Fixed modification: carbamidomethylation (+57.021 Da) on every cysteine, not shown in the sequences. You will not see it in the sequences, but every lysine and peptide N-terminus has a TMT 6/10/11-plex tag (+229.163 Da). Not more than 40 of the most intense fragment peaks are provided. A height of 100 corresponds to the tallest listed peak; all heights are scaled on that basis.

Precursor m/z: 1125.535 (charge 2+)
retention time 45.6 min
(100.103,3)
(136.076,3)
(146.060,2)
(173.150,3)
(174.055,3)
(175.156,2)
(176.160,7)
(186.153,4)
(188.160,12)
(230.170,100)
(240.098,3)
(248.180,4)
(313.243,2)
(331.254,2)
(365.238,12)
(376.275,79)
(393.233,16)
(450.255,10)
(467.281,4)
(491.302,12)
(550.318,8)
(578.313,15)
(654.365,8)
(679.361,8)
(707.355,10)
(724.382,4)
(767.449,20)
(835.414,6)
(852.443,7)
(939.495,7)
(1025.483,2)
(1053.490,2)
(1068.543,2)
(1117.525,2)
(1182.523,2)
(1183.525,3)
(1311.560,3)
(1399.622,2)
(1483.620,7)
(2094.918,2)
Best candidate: YGQEQW(diox)EEGDLYDK - probable
Mods: dioxidation on W6
Calculated mass: 2249.0530 Da
Explained intensity: 83%
Bonds covered: 12 of 13
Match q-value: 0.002
Neutral mass: 2249.055 Da
Stretches of unproven order: G9-D10
Assignments:
136.076 imm Y
230.170 intact tag
365.238 a1
376.275 y1
393.233 b1
450.255 b2
491.302 y2
550.318 a3
578.313 b3
654.365 y3
679.361 a4
707.355 b4
767.449 y4
835.414 b5
939.495 y6
1025.483 a6
1053.490 b6
1068.543 y7
1182.523 b7
1183.525 b7 iso1
1311.560 b8
1483.620 b10

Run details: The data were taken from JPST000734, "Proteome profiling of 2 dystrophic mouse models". Source organism: Mus musculus. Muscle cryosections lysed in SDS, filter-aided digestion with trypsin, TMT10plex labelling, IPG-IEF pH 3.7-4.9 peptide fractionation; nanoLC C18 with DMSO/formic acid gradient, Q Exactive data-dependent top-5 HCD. Experimental condition: strain: C57BL/6 background; material: tibialis anterior muscle; health: mixed: healthy and Duchenne muscular dystrophy models; time: 16 weeks of age; multiplexed genotypes: wild type, mdx, mdx52 (3 mice each); fraction: IEF fraction 12. The protease used was trypsin. Acquired on Q Exactive with HCD.